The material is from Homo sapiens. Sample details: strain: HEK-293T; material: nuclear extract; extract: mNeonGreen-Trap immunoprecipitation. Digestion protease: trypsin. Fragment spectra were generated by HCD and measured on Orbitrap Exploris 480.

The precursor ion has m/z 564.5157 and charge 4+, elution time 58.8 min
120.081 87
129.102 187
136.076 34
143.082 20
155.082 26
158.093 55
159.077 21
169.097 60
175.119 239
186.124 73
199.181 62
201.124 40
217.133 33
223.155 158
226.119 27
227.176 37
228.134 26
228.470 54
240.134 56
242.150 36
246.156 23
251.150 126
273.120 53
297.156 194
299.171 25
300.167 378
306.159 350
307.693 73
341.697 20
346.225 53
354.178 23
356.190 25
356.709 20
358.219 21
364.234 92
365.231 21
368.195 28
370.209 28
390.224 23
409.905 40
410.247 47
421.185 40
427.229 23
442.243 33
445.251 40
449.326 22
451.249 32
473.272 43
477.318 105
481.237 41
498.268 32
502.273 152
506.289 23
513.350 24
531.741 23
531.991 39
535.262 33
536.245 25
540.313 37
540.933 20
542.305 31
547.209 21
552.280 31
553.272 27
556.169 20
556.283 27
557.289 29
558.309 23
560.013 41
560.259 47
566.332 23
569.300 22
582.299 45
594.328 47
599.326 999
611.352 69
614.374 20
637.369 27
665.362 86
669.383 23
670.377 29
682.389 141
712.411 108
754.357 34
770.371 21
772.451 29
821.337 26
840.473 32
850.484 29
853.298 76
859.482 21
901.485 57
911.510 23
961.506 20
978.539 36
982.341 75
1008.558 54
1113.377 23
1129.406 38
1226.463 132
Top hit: HILIHTGEKPFECDICD(-18.01)M(+15.99)R
Probability: 40%
Close rivals: HILIHTGEKPFECD(-18.01)ICDM(+15.99)R - 40%
Neutral mass: 2254.034 Da
Peaks accounted for (top candidate): 120.081: immonium F, 158.093: y1-NH3, 175.119: y1, 223.155: a2, 251.150: b2, 307.693: b5^2+, 346.225: b3-H2O, 358.219: b6^2+, 364.234: b3, 442.243: b8-H2O^2+, 449.326: a4, 451.249: b8^2+, 477.318: b4, 506.289: b9-H2O^2+, 540.933: b14^3+, 560.013: parent-H2O^4+, 560.259: parent-NH3^4+, 614.374: b5, 772.451: b7, 821.337: y14^2+, 853.298: y7, 901.485: b8, 982.341: y8, 1129.406: y9, 1226.463: y10